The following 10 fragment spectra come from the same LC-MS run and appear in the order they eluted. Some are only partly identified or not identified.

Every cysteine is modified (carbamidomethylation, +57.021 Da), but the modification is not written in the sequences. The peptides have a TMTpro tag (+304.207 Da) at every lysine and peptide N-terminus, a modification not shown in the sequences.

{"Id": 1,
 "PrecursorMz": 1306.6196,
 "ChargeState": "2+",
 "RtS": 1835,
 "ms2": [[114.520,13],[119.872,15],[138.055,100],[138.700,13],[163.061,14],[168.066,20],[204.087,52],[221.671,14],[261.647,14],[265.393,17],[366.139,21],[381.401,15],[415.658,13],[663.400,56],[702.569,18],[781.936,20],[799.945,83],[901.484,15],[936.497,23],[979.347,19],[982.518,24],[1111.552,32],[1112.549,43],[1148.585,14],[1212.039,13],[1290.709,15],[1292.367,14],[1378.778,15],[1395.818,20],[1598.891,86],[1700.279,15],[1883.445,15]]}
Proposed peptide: unassigned

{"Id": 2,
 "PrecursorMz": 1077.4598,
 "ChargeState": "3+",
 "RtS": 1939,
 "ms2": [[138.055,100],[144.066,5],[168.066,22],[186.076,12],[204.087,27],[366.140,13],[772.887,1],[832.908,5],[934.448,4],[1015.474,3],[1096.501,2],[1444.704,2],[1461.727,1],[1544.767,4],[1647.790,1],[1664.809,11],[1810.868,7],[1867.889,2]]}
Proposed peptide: unidentified

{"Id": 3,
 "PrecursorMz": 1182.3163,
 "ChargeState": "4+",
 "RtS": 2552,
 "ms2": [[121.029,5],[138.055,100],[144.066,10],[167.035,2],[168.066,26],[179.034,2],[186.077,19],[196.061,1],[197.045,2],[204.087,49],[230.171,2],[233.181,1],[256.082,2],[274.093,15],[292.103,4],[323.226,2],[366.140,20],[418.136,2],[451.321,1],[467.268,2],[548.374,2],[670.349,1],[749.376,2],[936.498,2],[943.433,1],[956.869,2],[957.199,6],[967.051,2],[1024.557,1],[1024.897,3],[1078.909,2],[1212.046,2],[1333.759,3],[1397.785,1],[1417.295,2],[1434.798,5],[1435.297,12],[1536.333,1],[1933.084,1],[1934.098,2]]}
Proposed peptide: no reliable match

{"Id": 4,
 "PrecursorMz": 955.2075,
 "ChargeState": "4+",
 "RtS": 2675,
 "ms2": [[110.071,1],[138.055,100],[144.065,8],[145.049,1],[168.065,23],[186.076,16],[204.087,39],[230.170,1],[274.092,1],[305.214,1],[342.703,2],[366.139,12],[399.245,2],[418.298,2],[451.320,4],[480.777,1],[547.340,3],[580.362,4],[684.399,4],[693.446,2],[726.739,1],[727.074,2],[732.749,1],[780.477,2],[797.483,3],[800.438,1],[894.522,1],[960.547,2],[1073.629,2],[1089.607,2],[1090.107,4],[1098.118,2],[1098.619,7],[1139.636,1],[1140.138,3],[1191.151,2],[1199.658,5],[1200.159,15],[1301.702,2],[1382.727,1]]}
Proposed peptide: LEHLYLNN(HexNAc4Hex5)NSIEK (90%)
Ion assignments: 110.071: immonium H; 138.055: HexNAc fragment oxonium; 144.065: HexNAc fragment oxonium; 168.065: HexNAc-2H2O oxonium; 186.076: HexNAc-H2O oxonium; 204.087: HexNAc oxonium; 305.214: cleaved tag; 342.703: b3^2+; 366.139: HexHexNAc oxonium; 399.245: b4^2+; 418.298: b1; 451.320: y1; 480.777: b5^2+; 547.340: b2; 580.362: y2; 684.399: b3; 693.446: y3; 780.477: y4; 797.483: b4; 894.522: y5; 960.547: b5; 1073.629: b6; 1098.118: Y0^2+; 1199.658: Y1^2+; 1200.159: Y1^2+ iso1

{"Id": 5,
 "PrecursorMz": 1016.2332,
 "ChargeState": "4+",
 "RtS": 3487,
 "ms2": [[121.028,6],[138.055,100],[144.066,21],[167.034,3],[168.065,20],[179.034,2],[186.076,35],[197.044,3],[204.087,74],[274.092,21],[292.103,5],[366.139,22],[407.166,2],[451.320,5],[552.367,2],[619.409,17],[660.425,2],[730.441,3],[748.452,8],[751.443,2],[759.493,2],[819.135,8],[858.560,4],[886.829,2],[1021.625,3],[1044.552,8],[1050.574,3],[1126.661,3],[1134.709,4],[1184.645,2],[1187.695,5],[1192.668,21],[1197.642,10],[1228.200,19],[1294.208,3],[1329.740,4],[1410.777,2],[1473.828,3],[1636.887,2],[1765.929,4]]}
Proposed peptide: not identified

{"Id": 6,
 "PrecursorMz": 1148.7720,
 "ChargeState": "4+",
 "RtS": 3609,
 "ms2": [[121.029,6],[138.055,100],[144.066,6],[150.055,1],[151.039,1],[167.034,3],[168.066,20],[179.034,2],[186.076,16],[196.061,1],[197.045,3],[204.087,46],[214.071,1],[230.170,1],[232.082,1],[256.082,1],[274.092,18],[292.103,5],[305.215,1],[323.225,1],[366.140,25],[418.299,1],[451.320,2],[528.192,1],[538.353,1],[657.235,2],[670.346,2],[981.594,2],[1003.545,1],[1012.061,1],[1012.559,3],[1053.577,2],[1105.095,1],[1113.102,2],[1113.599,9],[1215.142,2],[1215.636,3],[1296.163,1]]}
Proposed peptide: unknown

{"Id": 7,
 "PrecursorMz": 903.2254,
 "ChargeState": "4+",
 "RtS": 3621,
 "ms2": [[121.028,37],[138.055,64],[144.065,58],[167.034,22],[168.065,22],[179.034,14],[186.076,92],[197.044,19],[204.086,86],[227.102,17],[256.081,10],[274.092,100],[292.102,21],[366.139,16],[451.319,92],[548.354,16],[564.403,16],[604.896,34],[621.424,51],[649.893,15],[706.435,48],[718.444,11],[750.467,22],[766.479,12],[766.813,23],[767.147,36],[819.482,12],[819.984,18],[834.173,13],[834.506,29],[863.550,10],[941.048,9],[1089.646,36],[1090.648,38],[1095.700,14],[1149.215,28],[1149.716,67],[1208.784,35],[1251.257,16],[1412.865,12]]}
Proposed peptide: KSATVIPEIEGIK + O-linked sugar of composition HexNAc2Hex2NeuAc2 (+1312.455 Da) (site open) (90%)
Ion assignments: 138.055: HexNAc fragment oxonium; 144.065: HexNAc fragment oxonium; 168.065: HexNAc-2H2O oxonium; 186.076: HexNAc-H2O oxonium; 204.086: HexNAc oxonium; 227.102: internal PE; 274.092: NeuAc-H2O oxonium; 292.102: NeuAc oxonium; 366.139: HexHexNAc oxonium; 451.319: y1; 548.354: b5^2+; 564.403: y2; 604.896: b6^2+; 621.424: y3; 750.467: y4; 766.479: Y0^3+; 766.813: Y0^3+ iso1; 767.147: Y0^3+ iso2; 834.173: Y1^3+; 834.506: Y1^3+ iso1; 863.550: y5; 1089.646: y7; 1090.648: y7 iso1; 1095.700: b5; 1149.215: Y0^2+; 1149.716: Y0^2+ iso1; 1208.784: b6

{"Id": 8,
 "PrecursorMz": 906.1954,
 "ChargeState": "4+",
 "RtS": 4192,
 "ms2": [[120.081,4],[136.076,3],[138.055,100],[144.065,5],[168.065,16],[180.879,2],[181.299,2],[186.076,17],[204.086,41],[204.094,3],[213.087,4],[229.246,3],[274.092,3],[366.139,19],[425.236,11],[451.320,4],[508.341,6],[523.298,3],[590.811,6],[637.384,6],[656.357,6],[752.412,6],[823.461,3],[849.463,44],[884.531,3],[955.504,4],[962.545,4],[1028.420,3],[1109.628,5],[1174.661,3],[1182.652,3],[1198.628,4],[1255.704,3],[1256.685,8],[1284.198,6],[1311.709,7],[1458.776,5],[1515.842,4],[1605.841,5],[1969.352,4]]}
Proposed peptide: YLGN(HexNAc3Hex4)ATAIFFLPDEGK (90%)
Ion assignments: 120.081: immonium F; 136.076: immonium Y; 138.055: HexNAc fragment oxonium; 144.065: HexNAc fragment oxonium; 168.065: HexNAc-2H2O oxonium; 186.076: HexNAc-H2O oxonium; 204.086: HexNAc oxonium; 213.087: internal PD; 366.139: HexHexNAc oxonium; 425.236: y5^2+; 451.320: y1; 508.341: y2; 637.384: y3; 823.461: b5; 849.463: y5; 962.545: y6; 1109.628: y7; 1182.652: Y0^2+; 1255.704: b9; 1256.685: y8; 1284.198: Y1^2+; 1515.842: b11

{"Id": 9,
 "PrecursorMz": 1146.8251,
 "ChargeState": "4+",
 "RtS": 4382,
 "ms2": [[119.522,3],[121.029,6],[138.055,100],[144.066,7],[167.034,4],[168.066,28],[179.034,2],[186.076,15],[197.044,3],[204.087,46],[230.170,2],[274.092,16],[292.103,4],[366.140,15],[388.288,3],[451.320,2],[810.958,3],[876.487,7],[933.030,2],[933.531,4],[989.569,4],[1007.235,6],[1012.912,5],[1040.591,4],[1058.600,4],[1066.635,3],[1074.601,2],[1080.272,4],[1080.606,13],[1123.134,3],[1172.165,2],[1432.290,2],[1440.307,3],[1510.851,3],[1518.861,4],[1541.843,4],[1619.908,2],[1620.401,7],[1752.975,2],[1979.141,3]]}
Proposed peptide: unidentified

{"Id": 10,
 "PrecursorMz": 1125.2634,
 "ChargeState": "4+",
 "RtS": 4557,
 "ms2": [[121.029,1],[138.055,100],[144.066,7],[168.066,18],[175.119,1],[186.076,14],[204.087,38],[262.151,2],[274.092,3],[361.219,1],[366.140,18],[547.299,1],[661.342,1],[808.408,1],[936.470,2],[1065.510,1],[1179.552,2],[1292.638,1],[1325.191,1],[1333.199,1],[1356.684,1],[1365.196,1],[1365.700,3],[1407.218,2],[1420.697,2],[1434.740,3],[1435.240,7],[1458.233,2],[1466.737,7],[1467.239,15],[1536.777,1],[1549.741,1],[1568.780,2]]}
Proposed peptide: M(ox)LNTSSLLEQLNEQFNWVSR plus an N-glycan near 1769 Da; its composition is open (90%)
Ion assignments: 138.055: HexNAc fragment oxonium; 144.066: HexNAc fragment oxonium; 168.066: HexNAc-2H2O oxonium; 175.119: y1; 186.076: HexNAc-H2O oxonium; 204.087: HexNAc oxonium; 262.151: y2; 361.219: y3; 366.140: HexHexNAc oxonium; 547.299: y4; 661.342: y5; 808.408: y6; 936.470: y7; 1065.510: y8; 1179.552: y9; 1292.638: y10; 1365.196: Y0^2+; 1365.700: Y0^2+ iso1; 1420.697: y11; 1466.737: Y1^2+; 1467.239: Y1^2+ iso1; 1549.741: y12

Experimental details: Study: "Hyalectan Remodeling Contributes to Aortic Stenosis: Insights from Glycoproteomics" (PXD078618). Source species: Homo sapiens. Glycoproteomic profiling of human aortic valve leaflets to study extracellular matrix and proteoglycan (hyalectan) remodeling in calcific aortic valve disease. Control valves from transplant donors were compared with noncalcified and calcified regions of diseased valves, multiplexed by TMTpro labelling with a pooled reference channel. The sample: material: aortic valve leaflet; extract: guanidine HCl extract, glycopeptide enriched (HILIC-Z); multiplexed groups: control valve, noncalcified and calcified regions of diseased valve, pooled reference. Proteolytic enzyme: trypsin. The spectra come from Orbitrap Ascend, and fragmentation was by HCD.